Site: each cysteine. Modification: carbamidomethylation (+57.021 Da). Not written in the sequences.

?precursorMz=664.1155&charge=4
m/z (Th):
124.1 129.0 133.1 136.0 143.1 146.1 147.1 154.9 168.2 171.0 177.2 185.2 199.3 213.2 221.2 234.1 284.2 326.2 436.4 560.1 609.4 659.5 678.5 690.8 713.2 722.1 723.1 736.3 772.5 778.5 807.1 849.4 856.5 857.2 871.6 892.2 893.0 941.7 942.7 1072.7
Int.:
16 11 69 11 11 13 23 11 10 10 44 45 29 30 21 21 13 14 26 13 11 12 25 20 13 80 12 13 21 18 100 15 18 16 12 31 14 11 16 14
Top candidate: IVAPEVYVAVGISGAIQHLAGMKDSK
Reliability: secure, 99%
Modified residues: none; Calculated monoisotopic mass: 2652.4309 Da; Mass error: +0.7 ppm; Measured neutral mass: 2652.433 Da
Marked peaks: y1 147.1, y2 234.1, y7 736.3, y8 849.4, y14 2+ 722.1, y15 2+ 778.5, y16 2+ 807.1, y17 2+ 856.5, y18 2+ 892.2, y19 2+ 941.7, y21 2+ 1072.7, b2 213.2, b3 284.2, b6 609.4, b7 772.5, b8 871.6, b8 2+ 436.4, y1-H2O 129.0, a2 185.2, y13 2+ or b14 2+ 678.5, Y immonium 136.0

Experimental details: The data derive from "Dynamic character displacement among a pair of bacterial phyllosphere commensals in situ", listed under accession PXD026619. Species listed for the study: Rhizobium sp. Leaf68 and Sphingomonas sp. Leaf257. Two leaf commensal bacteria, Sphingomonas Leaf257 and Rhizobium Leaf68, were recovered from Arabidopsis phyllosphere after mono- or co-colonization and their proteomes compared. Growth on agar served as a reference to in planta conditions. The aim was to test whether co-occurrence shifts proteome allocation. Digestion enzyme: trypsin. Which instrument and fragmentation? Orbitrap Fusion and HCD. Fragment m/z values are accurate only to about 0.5.